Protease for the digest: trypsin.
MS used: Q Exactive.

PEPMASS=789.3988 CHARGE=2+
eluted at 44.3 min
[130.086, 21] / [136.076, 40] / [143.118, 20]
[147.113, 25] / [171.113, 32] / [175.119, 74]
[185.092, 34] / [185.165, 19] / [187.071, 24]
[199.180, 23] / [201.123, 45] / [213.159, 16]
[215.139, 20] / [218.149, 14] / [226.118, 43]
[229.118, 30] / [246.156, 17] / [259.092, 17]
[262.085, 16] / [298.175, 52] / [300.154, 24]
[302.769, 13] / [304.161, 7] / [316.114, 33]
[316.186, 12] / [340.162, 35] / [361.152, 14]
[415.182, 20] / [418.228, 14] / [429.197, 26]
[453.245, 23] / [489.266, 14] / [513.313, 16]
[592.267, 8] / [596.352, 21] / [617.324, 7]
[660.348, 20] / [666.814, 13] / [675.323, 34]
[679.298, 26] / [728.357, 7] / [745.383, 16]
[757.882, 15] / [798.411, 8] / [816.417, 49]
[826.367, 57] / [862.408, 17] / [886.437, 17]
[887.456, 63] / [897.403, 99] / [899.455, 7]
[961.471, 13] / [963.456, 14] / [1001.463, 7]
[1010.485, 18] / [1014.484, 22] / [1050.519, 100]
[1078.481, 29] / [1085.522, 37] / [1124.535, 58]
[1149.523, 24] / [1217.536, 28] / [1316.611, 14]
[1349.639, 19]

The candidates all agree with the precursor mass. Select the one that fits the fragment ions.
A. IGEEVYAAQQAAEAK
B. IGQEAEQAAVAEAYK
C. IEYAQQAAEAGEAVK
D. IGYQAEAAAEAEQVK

Option A. For the b and y ions, the match counts are 12 for A, 2 for B, 1 for C and 2 for D.

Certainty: 99%
Peaks accounted for:
m/z 147.113: y1 +K
m/z 218.149: y2 +A
m/z 418.228: y4 +AE
m/z 489.266: y5 +A
m/z 617.324: y6 +Q
m/z 745.383: y7 +Q
m/z 816.417: y8 +A
m/z 887.456: y9 +A
m/z 1050.519: y10 +Y
m/z 171.113: b2 +IG
m/z 300.154: b3 +E
m/z 429.197: b4 +E
m/z 130.086: y1-NH3
m/z 201.123: y2-NH3
m/z 728.357: y7-NH3
m/z 798.411: y8-H2O
m/z 143.118: a2
m/z 316.114: internal GEE
m/z 415.182: internal GEEV
m/z 136.076: imm(Y)